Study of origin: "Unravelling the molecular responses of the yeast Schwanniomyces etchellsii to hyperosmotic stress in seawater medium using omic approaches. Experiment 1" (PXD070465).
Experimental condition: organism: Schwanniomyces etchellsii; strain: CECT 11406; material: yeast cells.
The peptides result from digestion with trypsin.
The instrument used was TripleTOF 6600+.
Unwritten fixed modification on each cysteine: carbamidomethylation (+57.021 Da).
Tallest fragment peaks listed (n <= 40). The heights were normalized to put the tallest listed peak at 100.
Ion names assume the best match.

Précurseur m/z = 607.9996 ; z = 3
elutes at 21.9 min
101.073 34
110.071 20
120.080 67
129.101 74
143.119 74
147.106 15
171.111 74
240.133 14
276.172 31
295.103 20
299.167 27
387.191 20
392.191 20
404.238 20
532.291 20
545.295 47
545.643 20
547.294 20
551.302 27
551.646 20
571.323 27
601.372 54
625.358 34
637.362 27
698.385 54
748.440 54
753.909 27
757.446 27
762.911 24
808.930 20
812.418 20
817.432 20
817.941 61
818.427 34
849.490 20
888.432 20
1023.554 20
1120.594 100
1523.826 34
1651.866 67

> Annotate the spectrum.
  601.372 y6
  748.440 y7 +F
  849.490 y8 +T
  1023.554 y10 +SS
  1120.594 y11 +P
  698.385 y13++ +FK
  1523.826 y14 +Q
  1651.866 y15 +Q
  551.302 y15+++
  171.111 b2 +GL
  299.167 b3 +Q
  129.101 y1-H2O
  753.909 y14-NH3++
  817.432 y15-H2O++
  817.941 y15-NH3++
  143.119 a2
  276.172 internal FK
  532.291 internal QQFK
  120.080 Imm-F

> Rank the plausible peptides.
GLQQFKPSSTFGQGLVK [near certain, 99%]